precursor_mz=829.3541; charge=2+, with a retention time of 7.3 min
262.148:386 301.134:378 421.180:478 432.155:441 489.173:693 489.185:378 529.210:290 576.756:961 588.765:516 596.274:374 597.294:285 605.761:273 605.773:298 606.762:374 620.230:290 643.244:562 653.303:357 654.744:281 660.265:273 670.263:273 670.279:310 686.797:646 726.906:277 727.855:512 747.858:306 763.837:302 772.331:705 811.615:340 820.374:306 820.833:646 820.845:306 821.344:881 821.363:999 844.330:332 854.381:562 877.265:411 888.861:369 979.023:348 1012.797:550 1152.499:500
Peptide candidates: {"GGGNYGPGGSGGSGGYGGRS": "90%"}
Mods: none
Elemental formula: C66H96N24O27
Explained intensity: 42%
Bond coverage: 8 of 19
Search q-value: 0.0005
From protein: Heterogeneous nuclear ribonucleoproteins A2/B1 (Hnrnpa2b1, O88569)
Residues: 332-351
Precursor neutral mass: 1656.694 Da
Ion assignments: 262.148: y2; 432.155: b5-17; 489.173: b6-17; 576.756: y14(2+); 596.274: y6; 643.244: b8-17; 653.303: y7; 660.265: b8; 686.797: y16(2+); 772.331: y18(2+); 820.833: prec-17(2+); 844.330: b11-17; 854.381: y10; 1152.499: y14

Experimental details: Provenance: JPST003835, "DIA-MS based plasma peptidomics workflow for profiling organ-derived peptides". This one is from Mus musculus. No protease digestion was performed before the peptides were measured. Instrument: timsTOF HT.